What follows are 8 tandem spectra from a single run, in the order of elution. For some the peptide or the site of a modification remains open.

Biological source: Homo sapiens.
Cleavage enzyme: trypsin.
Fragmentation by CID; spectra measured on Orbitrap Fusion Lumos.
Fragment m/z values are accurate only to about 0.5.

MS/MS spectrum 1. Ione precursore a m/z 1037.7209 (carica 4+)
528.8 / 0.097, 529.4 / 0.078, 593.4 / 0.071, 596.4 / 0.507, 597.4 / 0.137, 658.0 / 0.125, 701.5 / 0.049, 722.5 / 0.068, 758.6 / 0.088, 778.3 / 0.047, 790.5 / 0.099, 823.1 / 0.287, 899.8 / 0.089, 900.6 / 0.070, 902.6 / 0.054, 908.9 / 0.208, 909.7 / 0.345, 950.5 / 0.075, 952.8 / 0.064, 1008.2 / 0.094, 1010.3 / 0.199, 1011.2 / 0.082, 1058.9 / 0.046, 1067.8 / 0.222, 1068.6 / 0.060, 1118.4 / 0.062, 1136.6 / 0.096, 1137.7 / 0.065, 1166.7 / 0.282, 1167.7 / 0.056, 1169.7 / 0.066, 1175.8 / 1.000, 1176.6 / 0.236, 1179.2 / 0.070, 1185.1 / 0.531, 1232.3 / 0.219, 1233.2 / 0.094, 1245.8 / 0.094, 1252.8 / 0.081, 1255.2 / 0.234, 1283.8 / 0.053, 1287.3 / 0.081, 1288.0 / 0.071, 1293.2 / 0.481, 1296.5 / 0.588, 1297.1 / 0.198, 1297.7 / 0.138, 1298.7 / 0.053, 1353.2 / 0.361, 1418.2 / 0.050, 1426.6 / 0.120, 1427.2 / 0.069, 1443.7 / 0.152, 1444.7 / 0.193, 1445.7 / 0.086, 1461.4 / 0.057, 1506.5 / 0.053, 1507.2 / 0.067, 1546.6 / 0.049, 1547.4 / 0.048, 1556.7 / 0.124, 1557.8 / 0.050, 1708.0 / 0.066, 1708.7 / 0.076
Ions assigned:
596.4: y5
790.5: y7
950.5: y8
1136.6: y10
1443.7: y12
722.5: y12(2+)
1008.2: y17(2+)
1252.8: y22(2+)
1546.6: y27(2+)
528.8: b7(2+)
593.4: b8(2+)
658.0: b9(2+)
701.5: b10(2+)
758.6: b11(2+)
823.1: b12(2+)
908.9: b14(2+)
952.8: b15(2+)
1010.3: b16(2+)
1067.8: b17(2+)
1175.8: b19(2+)
1232.3: b20(2+)
1353.2: b22(2+)
1185.1: b29(3+)
1255.2: b31(3+)
1293.2: b32(3+)
899.8: y15(2+) or b14-H2O(2+)
1166.7: y20(2+) or b19-H2O(2+)
1296.5: y11 or b21(2+)
1426.6: b23(2+) or y12-NH3
1556.7: y13 or b25(2+)
597.4: y5 iso1
1137.7: y10 iso1
Interpretation: (+229.16)-QQAVREDEESNEGDSDDTDLQ(+0.98)IFC(+57.02)VSC(+57.02)GHPINPR
ID confidence: very low, 25%
Runners-up: (+229.16)-QQAVREDEESN(+0.98)EGDSDDTDLQIFC(+57.02)VSC(+57.02)GHPINPR (very low, 25%); (+229.16)-QQAVREDEESNEGDSDDTDLQIFC(+57.02)VSC(+57.02)GHPINPR picked at isotope +1 (very low, 15%)

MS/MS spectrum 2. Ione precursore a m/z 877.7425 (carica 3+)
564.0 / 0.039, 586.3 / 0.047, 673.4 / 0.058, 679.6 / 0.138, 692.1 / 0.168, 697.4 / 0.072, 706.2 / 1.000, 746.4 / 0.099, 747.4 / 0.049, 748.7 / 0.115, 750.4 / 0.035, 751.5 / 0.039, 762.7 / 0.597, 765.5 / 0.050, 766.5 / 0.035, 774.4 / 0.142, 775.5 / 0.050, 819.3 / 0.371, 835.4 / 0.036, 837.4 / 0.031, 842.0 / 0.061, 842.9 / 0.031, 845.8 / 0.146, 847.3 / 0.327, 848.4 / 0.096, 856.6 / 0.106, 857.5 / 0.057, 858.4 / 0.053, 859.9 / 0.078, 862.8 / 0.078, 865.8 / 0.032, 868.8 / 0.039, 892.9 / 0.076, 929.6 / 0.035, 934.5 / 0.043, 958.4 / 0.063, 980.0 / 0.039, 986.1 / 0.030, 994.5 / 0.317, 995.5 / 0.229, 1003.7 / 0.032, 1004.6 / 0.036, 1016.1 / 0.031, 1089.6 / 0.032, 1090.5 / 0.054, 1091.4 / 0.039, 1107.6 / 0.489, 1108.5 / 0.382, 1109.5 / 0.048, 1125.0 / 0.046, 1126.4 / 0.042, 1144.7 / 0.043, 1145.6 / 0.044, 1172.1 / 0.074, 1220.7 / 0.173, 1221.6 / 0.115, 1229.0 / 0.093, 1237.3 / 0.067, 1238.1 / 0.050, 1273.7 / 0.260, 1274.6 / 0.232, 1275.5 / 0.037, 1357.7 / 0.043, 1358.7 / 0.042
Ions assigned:
586.3: y4
847.3: y6
994.5: y7
1107.6: y8
1220.7: y9
1357.7: y10
679.6: y10(2+)
673.4: b4
774.4: b5
1144.7: b8
1273.7: b9
706.2: b10(2+)
762.7: b11(2+)
819.3: b12(2+)
1229.0: b18(2+)
1089.6: y8-H2O
1090.5: y8-NH3
746.4: y5 or a5
775.5: b5 iso1
848.4: y6 iso1
995.5: y7 iso1
1091.4: y8-NH3 iso1
1221.6: y9 iso1
1274.6: b9 iso1
1358.7: y10 iso1
Interpretation: (+229.16)-GQEETPSWEHILFTC(+57.02)C(+57.02)HNR picked at isotope +1
ID confidence: high, 95%
Runners-up: none
Elemental formula: C110[13C]4H169N32[15N]O35S2

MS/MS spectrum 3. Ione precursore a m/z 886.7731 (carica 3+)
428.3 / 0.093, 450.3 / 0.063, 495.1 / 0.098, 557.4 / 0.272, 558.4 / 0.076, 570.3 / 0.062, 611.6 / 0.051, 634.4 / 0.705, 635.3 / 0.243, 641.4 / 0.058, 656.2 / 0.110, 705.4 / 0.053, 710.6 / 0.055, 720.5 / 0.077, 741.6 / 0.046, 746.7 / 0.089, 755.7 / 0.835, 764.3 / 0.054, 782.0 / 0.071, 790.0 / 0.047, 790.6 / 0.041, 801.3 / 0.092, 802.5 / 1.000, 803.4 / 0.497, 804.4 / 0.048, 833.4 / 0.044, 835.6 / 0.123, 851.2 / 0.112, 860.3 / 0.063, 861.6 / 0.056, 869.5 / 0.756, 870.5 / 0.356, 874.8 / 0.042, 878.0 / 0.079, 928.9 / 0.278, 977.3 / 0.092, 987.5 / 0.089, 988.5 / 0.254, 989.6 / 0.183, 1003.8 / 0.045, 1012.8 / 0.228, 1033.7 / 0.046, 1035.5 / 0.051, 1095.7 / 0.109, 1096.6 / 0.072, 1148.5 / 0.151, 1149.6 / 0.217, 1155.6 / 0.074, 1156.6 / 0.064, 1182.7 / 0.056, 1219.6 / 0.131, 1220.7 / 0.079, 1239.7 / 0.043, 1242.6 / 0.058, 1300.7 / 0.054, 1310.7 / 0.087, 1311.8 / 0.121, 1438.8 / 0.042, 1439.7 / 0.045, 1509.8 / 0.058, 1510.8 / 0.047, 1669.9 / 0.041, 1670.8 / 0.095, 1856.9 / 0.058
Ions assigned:
450.3: y3
634.4: y5
705.4: y6
802.5: y7
988.5: y8
495.1: y8(2+)
1148.5: y9
1219.6: y10
782.0: y14(2+)
428.3: b2
557.4: b3
741.6: b5
869.5: b6
1095.7: b8
1182.7: b9
1239.7: b10
1310.7: b11
656.2: b11(2+)
1438.8: b12
1509.8: b13
755.7: b13(2+)
1669.9: b14
835.6: b14(2+)
928.9: b15(2+)
977.3: b16(2+)
1012.8: b17(2+)
558.4: b3 iso1
635.3: y5 iso1
803.4: y7 iso1
870.5: b6 iso1
989.6: y8 iso1
1096.6: b8 iso1
1220.7: y10 iso1
1439.7: b12 iso1
1510.8: b13 iso1
Interpretation: (+229.16)-VVEPSQPESGAQAC(+57.02)WPAPSFQR picked at isotope +1
ID confidence: high, 90%
Runners-up: (+229.16)-VVEPSQPESGAQ(+0.98)AC(+57.02)WPAPSFQR (very low, 10%)
Elemental formula: C114[13C]4H178N31[15N]O36S

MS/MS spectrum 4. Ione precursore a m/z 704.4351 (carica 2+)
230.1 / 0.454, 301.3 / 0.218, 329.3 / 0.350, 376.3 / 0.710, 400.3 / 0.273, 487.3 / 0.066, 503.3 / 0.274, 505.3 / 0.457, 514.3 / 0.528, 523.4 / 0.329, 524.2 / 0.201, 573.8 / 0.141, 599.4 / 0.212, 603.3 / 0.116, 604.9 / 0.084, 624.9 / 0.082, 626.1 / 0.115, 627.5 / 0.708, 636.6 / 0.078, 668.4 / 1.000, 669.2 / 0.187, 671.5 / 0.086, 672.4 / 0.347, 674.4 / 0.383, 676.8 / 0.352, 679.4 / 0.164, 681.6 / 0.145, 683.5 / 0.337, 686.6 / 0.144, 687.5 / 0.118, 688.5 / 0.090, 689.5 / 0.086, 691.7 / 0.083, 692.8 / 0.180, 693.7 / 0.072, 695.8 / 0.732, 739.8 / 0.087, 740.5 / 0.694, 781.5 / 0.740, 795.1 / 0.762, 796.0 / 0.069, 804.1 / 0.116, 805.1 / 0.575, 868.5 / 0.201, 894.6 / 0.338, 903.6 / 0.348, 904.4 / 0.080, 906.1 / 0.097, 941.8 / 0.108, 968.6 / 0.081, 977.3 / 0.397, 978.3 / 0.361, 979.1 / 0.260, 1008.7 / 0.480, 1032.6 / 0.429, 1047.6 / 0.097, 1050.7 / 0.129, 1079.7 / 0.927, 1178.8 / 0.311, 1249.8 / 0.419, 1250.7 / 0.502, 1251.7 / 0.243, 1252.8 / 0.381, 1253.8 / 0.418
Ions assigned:
376.3: y1
505.3: y2
668.4: y3
781.5: y4
894.6: y5
1008.7: y6
1079.7: y7
329.3: b1
400.3: b2
514.3: b3
627.5: b4
740.5: b5
903.6: b6
1032.6: b7
487.3: y2-H2O
301.3: a1
599.4: a4
695.8: precursor-H2O(2+)
669.2: y3 iso1
Interpretation: (+229.16)-VANLLYEK(+229.16)
ID confidence: very high, 99%
Runners-up: none
Elemental formula: C60[13C]8H112N12[15N]2O17

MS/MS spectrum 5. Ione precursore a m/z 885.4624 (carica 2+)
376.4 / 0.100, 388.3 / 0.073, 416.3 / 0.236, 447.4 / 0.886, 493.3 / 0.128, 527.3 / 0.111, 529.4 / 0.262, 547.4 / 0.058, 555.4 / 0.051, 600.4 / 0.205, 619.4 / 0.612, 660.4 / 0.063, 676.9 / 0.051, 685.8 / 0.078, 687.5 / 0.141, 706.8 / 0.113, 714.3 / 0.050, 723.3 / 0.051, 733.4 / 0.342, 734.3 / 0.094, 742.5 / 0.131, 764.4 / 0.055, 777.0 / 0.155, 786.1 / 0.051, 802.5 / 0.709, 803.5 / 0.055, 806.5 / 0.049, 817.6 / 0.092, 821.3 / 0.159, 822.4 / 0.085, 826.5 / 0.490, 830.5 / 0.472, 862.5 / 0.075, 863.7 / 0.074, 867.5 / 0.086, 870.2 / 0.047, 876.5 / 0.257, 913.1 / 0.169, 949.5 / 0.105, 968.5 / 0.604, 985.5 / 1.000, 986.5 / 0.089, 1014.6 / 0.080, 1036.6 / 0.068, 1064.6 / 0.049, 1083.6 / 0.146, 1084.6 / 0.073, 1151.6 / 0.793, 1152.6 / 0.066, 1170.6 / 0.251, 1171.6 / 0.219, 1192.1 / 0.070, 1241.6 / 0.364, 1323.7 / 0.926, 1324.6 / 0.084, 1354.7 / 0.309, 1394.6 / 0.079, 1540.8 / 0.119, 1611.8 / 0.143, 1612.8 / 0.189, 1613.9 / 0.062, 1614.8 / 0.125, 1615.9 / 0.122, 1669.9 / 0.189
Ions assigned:
376.4: y1
447.4: y2
619.4: y4
968.5: y7
1083.6: y8
1170.6: y9
1241.6: y10
1354.7: y11
416.3: b1
529.4: b2
600.4: b3
687.5: b4
802.5: b5
949.5: b6
1036.6: b7
1151.6: b8
1323.7: b10
1394.6: b11
388.3: a1
876.5: precursor-H2O(2+)
1084.6: y8 iso1
1171.6: y9 iso1
1324.6: b10 iso1
Interpretation: (+229.16)-WLASDFSDGDAK(+229.16)
ID confidence: very high, 99%
Runners-up: none
Elemental formula: C74[13C]8H122N16[15N]2O25

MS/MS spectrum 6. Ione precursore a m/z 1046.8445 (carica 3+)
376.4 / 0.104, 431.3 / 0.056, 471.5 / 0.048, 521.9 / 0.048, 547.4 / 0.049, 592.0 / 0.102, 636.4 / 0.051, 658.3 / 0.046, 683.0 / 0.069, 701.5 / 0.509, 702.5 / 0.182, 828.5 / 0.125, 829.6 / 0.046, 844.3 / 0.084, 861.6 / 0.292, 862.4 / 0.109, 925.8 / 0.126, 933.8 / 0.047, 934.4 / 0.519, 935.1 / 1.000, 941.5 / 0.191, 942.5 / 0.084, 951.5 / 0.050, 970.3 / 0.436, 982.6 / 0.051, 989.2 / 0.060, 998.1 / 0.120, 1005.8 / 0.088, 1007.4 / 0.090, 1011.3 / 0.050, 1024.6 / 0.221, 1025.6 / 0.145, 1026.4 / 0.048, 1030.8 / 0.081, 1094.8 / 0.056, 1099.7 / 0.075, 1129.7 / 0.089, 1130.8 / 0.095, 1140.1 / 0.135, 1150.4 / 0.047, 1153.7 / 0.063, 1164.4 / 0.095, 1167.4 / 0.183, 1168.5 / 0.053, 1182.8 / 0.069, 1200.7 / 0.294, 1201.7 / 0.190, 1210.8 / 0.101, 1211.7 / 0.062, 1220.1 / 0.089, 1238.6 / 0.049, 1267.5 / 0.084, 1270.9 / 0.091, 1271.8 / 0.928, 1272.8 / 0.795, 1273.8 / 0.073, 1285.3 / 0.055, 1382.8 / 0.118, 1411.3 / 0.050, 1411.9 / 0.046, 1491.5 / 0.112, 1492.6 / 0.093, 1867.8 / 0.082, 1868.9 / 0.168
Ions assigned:
376.4: y1
701.5: y4
861.6: y5
431.3: y5(2+)
1024.6: y6
1153.7: y7
1867.8: y14
934.4: y14(2+)
970.3: y15(2+)
1005.8: y16(2+)
1099.7: y18(2+)
828.5: b5
941.5: b6
471.5: b6(2+)
521.9: b7(2+)
1129.7: b8
1200.7: b9
1271.8: b10
636.4: b10(2+)
1182.8: b9-H2O
1130.8: b19-H2O(2+)
1210.8: y8 or b20-H2O(2+)
702.5: y4 iso1
829.6: b5 iso1
862.4: y5 iso1
942.5: b6 iso1
1201.7: b9 iso1
1272.8: b10 iso1
Interpretation: (+229.16)-IIEENITSAAPSN(+0.98)DQDGEYC(+57.02)PEVK(+229.16)
ID confidence: moderate, 65%
Runners-up: (+229.16)-IIEENITSAAPSNDQ(+0.98)DGEYC(+57.02)PEVK(+229.16) (very low, 20%)

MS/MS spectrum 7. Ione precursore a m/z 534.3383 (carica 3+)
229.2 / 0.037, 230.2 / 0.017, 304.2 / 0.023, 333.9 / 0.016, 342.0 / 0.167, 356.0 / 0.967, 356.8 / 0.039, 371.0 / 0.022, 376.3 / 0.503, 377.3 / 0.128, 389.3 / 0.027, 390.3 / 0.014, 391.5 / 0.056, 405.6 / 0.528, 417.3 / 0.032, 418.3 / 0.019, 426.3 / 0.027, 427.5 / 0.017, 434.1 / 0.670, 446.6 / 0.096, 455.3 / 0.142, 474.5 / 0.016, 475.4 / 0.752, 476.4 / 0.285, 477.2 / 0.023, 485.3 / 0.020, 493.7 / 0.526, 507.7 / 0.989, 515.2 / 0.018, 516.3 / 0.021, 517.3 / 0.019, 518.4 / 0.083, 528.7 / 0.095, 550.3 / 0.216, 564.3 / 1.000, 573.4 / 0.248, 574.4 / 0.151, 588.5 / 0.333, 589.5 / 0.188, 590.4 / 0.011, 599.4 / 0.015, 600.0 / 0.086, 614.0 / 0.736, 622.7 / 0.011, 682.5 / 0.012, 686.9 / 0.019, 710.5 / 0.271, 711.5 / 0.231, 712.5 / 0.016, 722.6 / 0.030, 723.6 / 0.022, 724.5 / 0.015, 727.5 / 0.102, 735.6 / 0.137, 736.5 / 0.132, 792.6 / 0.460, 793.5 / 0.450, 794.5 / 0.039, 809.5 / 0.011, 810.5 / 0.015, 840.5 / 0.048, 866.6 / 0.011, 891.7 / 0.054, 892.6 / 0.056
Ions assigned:
376.3: y1
475.4: y2
588.5: y3
735.6: y4
792.6: y5
891.7: y6
446.6: y6(2+)
426.3: b2
573.4: b3
710.5: b4
356.0: b4(2+)
809.5: b5
405.6: b5(2+)
866.6: b6
434.1: b6(2+)
507.7: b7(2+)
564.3: b8(2+)
528.7: precursor-H2O(3+)
377.3: y1 iso1
476.4: y2 iso1
Interpretation: (+229.16)-PVFHVGFLVK(+229.16)
ID confidence: very high, 99%
Runners-up: none
Elemental formula: C74[13C]8H127N15[15N]2O15

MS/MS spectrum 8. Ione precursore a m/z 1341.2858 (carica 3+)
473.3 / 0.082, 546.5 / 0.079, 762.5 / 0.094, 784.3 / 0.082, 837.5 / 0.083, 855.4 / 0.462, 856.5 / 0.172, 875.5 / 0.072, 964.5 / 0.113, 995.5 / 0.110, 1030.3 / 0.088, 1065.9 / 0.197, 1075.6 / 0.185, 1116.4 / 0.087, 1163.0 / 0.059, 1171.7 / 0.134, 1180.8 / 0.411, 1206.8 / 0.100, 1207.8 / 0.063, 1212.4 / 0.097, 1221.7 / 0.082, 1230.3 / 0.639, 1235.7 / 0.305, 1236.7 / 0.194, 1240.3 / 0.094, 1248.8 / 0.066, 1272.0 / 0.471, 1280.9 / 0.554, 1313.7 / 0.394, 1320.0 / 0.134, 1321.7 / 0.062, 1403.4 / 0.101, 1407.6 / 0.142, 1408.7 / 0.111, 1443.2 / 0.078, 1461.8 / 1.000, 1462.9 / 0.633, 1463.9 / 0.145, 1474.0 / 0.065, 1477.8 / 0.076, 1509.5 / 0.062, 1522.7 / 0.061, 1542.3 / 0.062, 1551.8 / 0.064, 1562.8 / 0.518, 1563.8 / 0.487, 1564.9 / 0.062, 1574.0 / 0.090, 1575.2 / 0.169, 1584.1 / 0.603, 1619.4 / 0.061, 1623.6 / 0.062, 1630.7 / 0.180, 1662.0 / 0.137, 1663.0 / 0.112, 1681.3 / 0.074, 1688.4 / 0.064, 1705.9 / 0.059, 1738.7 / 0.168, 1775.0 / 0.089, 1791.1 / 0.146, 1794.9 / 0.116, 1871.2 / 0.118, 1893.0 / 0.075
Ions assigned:
546.5: y3
762.5: y5
875.5: y6
1075.6: y8
1206.8: y9
1461.8: y12
1562.8: y13
1662.0: y14
1791.1: y15
1584.1: y28(2+)
1619.4: y29(2+)
1775.0: y32(2+)
473.3: b3
784.3: b6
855.4: b7
1235.7: b11
1407.6: b13
1522.7: b14
964.5: b17(2+)
1030.3: b18(2+)
1116.4: b20(2+)
1180.8: b21(2+)
1230.3: b22(2+)
1280.9: b23(2+)
1474.0: b27(2+)
1509.5: b28(2+)
1574.0: b29(2+)
1630.7: b30(2+)
1738.7: b32(2+)
1794.9: b33(2+)
1477.8: y26-H2O(2+)
837.5: b7-H2O
1171.7: b21-H2O(2+)
1320.0: b24-H2O(2+)
856.5: b7 iso1
1207.8: y9 iso1
1236.7: b11 iso1
1408.7: b13 iso1
1462.9: y12 iso1
1563.8: y13 iso1
Interpretation: (+229.16)-GADHSSAPPADGDDEEM(+15.99)MATEVTPSAMAELTDLGK(+229.16) picked at isotope +1
ID confidence: moderate, 75%
Runners-up: (+229.16)-GADHSSAPPADGDDEEMM(+15.99)ATEVTPSAMAELTDLGK(+229.16) picked at isotope +1 (very low, 25%)